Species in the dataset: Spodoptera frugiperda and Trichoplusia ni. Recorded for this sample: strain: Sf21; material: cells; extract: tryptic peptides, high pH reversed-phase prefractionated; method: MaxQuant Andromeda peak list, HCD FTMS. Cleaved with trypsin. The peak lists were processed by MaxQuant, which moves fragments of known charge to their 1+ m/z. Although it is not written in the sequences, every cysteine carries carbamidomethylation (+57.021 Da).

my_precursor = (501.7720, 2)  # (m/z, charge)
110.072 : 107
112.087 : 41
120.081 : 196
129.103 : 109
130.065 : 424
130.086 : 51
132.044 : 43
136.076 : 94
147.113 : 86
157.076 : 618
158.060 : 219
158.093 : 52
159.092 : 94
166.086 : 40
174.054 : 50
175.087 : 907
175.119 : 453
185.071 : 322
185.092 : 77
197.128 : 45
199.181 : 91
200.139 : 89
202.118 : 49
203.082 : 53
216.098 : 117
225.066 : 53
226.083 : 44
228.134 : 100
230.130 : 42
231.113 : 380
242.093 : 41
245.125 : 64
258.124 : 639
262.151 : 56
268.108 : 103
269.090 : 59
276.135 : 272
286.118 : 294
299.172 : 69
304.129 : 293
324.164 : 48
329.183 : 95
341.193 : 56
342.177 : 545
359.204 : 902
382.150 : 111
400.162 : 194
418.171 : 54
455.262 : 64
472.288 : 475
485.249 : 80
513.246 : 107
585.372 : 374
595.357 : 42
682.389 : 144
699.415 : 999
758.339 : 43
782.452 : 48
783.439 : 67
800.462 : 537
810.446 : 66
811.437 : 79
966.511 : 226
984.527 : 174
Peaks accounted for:
imm R-NH3 112.087
y1-NH3 158.093
imm W 159.092
a1 175.087
y1 175.119
internal PS 185.092
internal TN 216.098
y4-NH3^2 228.134
y2-NH3 245.125
y2 262.151
a2 276.135
b2-H2O 286.118
b2 304.129
internal TNL 329.183
y3-H2O 341.193
y3-NH3 342.177
y3 359.204
b3-H2O 400.162
b3 418.171
y4-NH3 455.262
y4 472.288
b4-H2O 513.246
y5 585.372
y6-NH3 682.389
y6 699.415
y7-H2O 782.452
y7-NH3 783.439
y7 800.462
Assignment: W[Oxidation]TNLLPSR - fairly confident
Modified residues: oxidation on W1; Molecular formula: C45H71N13O13; Monoisotopic mass: 1001.5294 Da; Share of listed intensity explained: 60%; Bond coverage: 7 of 7; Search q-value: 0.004; Neutral mass: 1001.529 Da